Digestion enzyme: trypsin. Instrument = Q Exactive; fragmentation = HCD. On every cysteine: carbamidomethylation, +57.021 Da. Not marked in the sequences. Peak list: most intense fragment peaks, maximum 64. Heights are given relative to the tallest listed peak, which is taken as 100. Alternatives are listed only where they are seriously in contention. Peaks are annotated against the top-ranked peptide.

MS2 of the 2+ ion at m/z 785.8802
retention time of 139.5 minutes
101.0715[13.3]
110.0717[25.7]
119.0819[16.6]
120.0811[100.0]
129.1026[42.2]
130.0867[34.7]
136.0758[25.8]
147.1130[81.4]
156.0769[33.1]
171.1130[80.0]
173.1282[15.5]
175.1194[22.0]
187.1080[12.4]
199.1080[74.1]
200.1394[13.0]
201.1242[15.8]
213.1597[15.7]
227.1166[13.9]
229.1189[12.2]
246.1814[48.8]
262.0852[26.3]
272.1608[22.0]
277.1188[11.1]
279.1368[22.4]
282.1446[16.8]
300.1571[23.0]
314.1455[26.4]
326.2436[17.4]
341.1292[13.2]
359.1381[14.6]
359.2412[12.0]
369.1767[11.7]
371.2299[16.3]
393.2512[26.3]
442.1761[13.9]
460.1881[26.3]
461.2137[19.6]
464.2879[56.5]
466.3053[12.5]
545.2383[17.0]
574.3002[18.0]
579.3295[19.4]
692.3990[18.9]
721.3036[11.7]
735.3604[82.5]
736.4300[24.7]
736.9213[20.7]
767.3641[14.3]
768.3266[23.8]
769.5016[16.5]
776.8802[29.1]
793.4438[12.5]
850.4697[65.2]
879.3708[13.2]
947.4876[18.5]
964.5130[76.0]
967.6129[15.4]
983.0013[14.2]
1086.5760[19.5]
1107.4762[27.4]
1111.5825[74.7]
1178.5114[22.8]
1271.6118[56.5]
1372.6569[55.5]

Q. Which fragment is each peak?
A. 120.0811 is F immonium | 129.1026 is y1-H2O | 130.0867 is y1-NH3 | 147.1130 is y1 | 171.1130 is a2 | 199.1080 is b2 | 201.1242 is int. LD-CO | 229.1189 is int. LD | 246.1814 is y2 | 262.0852 is int. TC | 272.1608 is a3 | 282.1446 is b3-H2O | 300.1571 is b3 | 341.1292 is int. PTC-H2O | 359.1381 is int. PTC | 393.2512 is y3 | 442.1761 is b4-H2O | 460.1881 is b4 | 464.2879 is y4 | 692.3990 is y6 | 721.3036 is b6 | 735.3604 is y13 2+ | 776.8802 is p-H2O 2+ | 793.4438 is y7 | 850.4697 is y8 | 879.3708 is b8 | 947.4876 is y9-NH3 | 964.5130 is y9 | 1107.4762 is b10 | 1111.5825 is y10 | 1178.5114 is b11 | 1271.6118 is y11 | 1372.6569 is y12

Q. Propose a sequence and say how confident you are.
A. TPTCFNGTLDAFVK
Posterior probability: 99%
Not ruled out: none

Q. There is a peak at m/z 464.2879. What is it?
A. At m/z 464.2879 the ion is y4, which denotes the last 4 residues (AFVK), charge 1+.

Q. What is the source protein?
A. Mitochondrial glutathione transporter SLC25A39 (SLC25A39, A0A8V1A7V9, Gallus gallus), residues 198 to 211.

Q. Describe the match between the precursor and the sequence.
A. Using the theoretical m/z of 785.8821, one obtains an error of -2.5 ppm.

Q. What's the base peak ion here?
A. m/z 120.0811 is due to F immonium, that is, the immonium ion of phenylalanine.